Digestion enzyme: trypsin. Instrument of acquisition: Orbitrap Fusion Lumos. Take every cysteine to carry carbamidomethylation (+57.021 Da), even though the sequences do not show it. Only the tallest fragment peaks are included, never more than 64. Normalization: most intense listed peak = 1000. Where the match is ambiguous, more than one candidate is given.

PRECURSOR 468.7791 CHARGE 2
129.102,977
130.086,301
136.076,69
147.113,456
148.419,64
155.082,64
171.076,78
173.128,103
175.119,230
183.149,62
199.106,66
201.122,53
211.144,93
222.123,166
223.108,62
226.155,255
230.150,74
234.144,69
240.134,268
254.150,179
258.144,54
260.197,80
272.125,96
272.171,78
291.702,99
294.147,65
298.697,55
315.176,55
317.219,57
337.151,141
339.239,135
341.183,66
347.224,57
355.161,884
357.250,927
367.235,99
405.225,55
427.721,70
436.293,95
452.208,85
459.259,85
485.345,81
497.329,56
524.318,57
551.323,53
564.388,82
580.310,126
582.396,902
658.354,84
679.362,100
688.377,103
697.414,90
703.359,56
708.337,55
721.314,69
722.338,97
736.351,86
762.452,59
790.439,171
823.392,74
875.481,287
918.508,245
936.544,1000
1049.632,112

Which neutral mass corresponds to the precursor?
935.544 Da, found by subtracting 1.00728 from the m/z and multiplying the difference by 2.

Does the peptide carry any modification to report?
Yes, specifically cyclisation to pyroglutamate on the N-terminus.

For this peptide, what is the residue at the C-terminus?
It is lysine (K).

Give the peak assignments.
| m/z | ion |
|---|---|
| 129.102 | y1-H2O |
| 130.086 | y1-NH3 |
| 147.113 | y1 |
| 183.149 | int. PL-CO |
| 211.144 | int. PL |
| 222.123 | b2-H2O |
| 223.108 | b2-NH3 |
| 226.155 | int. PK |
| 240.134 | b2 |
| 260.197 | y2 |
| 291.702 | y5(2+) |
| 337.151 | b3-H2O |
| 339.239 | y3-H2O |
| 341.183 | int. KDP |
| 355.161 | b3 |
| 357.250 | y3 |
| 436.293 | int. PKPL |
| 452.208 | b4 |
| 485.345 | y4 |
| 580.310 | b5 |
| 582.396 | y5 |
| 762.452 | a7 |
| 790.439 | b7 |
| 936.544 | parent |

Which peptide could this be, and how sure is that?
(pyro)-QKDPKPLK
Conf.: secure

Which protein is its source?
MICOS complex subunit MIC60 (g.31312, A0A1B6F4T9, Cuerna arida), residues 437 to 444; number of other genes with the same peptide: 1.

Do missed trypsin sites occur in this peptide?
1 left uncut: after K2.

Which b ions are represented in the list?
b2, b3, b4, b5 and b7.